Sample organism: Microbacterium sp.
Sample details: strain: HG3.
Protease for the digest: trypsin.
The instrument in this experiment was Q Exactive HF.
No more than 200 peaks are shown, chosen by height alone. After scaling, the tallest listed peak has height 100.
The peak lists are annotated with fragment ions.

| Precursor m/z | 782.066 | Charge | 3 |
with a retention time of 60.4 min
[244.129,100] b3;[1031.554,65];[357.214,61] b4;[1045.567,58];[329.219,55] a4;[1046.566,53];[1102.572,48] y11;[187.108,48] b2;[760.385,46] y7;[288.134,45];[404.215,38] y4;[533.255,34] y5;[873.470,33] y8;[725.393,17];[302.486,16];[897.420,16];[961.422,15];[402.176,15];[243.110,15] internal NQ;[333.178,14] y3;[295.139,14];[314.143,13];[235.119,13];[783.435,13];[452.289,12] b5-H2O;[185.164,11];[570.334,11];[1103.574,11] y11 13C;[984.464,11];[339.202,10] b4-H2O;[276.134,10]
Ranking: {"SVGIIANQPSQM[Oxidation]AGTLNIEAGEK": "90%"}
Chemical formula: C98H166N28O36S; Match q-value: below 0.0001; Observed mass: 2343.176 Da; Residues the ladder does not order: S1-V2, I5-M12, A13-T15, N17-I18, G21-K23